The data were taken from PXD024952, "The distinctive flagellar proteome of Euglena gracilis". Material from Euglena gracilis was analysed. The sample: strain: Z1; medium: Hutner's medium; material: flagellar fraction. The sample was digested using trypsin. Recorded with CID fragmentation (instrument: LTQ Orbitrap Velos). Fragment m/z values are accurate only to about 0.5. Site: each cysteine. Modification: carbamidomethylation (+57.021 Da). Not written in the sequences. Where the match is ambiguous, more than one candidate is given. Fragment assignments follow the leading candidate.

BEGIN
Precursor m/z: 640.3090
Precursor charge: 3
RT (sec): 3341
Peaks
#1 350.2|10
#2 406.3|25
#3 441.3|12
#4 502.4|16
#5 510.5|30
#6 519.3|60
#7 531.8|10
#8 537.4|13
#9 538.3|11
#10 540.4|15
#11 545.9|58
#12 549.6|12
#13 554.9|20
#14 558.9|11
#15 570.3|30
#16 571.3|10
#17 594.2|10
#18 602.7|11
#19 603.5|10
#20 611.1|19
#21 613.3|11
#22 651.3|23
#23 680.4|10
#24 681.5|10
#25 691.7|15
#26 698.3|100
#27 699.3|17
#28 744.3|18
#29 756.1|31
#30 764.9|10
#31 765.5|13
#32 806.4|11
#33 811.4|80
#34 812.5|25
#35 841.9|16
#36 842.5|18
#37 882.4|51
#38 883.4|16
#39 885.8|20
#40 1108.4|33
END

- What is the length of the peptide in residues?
  Number of residues: 17.

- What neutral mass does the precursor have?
  The expression (m/z − 1.00728) × 3 evaluates to 1917.905 Da.

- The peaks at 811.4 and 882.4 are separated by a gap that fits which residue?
  The difference is 71.0, which corresponds to alanine (A), residue mass 71.0.

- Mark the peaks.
  406.3: y6²⁺
441.3: y3
519.3: b10²⁺
540.4: y9-H2O²⁺
545.9: b11-H2O²⁺
549.6: y9²⁺
554.9: b11²⁺
570.3: y4
571.3: y4+i
651.3: b6
691.7: y12²⁺
698.3: y5
699.3: y5+i
756.1: y13-H2O²⁺
764.9: y13²⁺
806.4: y14-H2O²⁺
811.4: y6
812.5: y6+i
841.9: y15-H2O²⁺
882.4: y7
883.4: y7+i
1108.4: b11

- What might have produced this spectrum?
  MSATFIGNNTAIQEM[Oxidation]FK (confident, 99%)